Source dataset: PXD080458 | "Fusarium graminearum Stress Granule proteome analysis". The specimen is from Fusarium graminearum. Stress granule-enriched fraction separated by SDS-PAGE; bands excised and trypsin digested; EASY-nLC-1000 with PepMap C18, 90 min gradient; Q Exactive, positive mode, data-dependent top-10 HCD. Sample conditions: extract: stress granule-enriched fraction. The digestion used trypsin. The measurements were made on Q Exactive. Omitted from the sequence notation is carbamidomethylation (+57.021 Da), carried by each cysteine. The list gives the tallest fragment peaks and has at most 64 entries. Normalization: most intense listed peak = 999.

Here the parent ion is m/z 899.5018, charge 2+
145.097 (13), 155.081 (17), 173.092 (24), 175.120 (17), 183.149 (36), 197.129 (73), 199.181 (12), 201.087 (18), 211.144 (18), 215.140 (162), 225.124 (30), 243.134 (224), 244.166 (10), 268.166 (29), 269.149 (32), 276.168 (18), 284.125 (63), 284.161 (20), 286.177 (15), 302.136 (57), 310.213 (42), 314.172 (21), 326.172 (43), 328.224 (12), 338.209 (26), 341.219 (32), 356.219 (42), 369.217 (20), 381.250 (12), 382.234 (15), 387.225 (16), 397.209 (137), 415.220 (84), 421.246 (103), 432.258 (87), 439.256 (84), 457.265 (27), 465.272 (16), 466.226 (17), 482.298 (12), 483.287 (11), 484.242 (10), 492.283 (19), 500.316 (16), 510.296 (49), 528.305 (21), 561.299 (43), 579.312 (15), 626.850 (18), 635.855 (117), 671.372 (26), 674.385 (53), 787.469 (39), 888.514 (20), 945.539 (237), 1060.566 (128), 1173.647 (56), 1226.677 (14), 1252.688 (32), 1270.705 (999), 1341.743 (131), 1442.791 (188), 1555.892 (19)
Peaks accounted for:
m/z 175.120: y1 +R
m/z 276.168: y2 +T
m/z 432.258: y4 +GV
m/z 561.299: y5 +E
m/z 674.385: y6 +L
m/z 787.469: y7 +I
m/z 888.514: y8 +T
m/z 945.539: y9 +G
m/z 1060.566: y10 +D
m/z 1173.647: y11 +L
m/z 1270.705: y12 +P
m/z 635.855: y12^2+
m/z 1341.743: y13 +A
m/z 671.372: y13^2+
m/z 1442.791: y14 +T
m/z 243.134: b2 +EL
m/z 356.219: b3 +I
m/z 457.265: b4 +T
m/z 528.305: b5 +A
m/z 1252.688: y12-H2O
m/z 626.850: y12-H2O^2+
m/z 225.124: b2-H2O
m/z 338.209: b3-H2O
m/z 439.256: b4-H2O
m/z 510.296: b5-H2O
m/z 215.140: a2
m/z 328.224: a3
m/z 145.097: int. TA-CO
m/z 155.081: int. TA-H2O
m/z 173.092: int. TA
m/z 183.149: int. PL-CO
m/z 211.144: int. PL
m/z 268.166: int. ITA-H2O
m/z 286.177: int. ITA
m/z 326.172: int. PLD
m/z 397.209: int. APLD
m/z 484.242: int. PLDGT
Leading candidate: ELITAPLDGTILEGVTR - 0.99
PTMs: none
Chemical formula: C79H136N20O27
Error: +0.4 ppm
Share of listed intensity explained: 81%
Bonds covered: 14 of 16
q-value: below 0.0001
Protein match: Branched-chain-amino-acid aminotransferase (FUG_LOCUS187972, A0A2H3FCL3)
Organism: Gibberella zeae
Neutral mass: 1796.989 Da
Order taken from the database: E1-L2, G14-V15